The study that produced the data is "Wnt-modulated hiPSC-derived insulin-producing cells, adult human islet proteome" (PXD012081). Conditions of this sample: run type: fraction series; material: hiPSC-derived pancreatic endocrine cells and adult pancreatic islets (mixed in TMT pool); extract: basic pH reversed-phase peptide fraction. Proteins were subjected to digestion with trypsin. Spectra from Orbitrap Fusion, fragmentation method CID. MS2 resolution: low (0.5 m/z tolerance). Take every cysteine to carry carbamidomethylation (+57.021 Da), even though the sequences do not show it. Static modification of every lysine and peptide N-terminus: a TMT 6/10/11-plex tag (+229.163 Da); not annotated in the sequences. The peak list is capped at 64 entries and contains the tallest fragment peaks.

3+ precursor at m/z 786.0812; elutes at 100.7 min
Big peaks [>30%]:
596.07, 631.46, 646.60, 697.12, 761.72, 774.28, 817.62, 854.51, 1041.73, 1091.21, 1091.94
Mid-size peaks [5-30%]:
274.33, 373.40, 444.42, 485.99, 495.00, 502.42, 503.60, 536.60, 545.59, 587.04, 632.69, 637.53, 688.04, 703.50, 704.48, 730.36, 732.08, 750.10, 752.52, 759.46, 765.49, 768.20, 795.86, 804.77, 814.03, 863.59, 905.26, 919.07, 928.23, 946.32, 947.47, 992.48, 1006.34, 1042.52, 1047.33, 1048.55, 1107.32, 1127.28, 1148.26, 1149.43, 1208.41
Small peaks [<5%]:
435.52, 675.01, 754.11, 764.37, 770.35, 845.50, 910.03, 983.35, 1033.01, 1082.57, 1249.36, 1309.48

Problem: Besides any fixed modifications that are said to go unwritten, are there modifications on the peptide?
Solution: No modification to report.

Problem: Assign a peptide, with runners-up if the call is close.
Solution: TTSIATTTTTTTESVEEVVR
How sure: near certain, 99%

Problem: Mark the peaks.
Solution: 274.33 y2, 373.40 y3, 502.42 y4, 631.46 y5, 730.36 y6, 817.62 y7, 703.50 b5, 814.03 b14++, 928.23 b16++, 992.48 b17++, 1091.94 b19++, 768.20 y14-H2O++, 596.07 b10-H2O++, 646.60 b11-H2O++, 697.12 b12-H2O++, 761.72 b13-H2O++, 919.07 b16-H2O++, 804.77 b6 or b14-H2O++, 503.60 y4 iso1

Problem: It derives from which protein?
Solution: Amyloid-beta precursor protein (APP, P05067), residues 269 to 288.

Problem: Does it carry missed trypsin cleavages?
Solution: No.